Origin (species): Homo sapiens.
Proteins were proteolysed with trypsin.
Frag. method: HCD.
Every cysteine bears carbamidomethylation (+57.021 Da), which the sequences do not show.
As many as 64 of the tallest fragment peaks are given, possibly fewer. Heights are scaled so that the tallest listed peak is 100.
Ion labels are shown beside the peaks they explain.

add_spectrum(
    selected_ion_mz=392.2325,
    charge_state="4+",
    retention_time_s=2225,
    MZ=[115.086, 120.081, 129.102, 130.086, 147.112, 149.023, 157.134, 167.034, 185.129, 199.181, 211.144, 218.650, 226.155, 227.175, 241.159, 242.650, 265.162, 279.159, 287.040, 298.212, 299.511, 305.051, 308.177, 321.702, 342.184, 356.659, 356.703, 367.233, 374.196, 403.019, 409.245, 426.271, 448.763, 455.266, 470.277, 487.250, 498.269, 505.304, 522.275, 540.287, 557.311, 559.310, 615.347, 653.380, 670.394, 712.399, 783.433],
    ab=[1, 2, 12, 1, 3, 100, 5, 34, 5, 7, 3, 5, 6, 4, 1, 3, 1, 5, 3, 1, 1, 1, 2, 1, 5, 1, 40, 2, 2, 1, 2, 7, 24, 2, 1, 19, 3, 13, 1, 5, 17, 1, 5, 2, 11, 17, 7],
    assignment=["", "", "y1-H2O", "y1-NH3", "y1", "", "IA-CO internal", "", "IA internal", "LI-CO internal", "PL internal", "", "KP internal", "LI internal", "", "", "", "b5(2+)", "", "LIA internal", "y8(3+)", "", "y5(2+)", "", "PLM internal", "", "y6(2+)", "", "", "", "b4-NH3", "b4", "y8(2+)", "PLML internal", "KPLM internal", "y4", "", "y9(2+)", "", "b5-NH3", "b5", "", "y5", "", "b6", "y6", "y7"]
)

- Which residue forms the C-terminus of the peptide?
  K (lysine).

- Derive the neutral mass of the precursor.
  With 1.00728 as the proton mass, (m/z − 1.00728) × 4 = 1564.901 Da.

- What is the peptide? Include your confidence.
  SKPLMLIAPKPQDK
How sure: 99%
Other possibilities: none found

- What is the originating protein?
  Activity-dependent neuroprotector homeobox protein (ADNP, Q9H2P0), residues 265 to 278.

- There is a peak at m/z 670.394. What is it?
  That peak, m/z 670.394, is b6: the first 6 residues (SKPLML), charge 1+.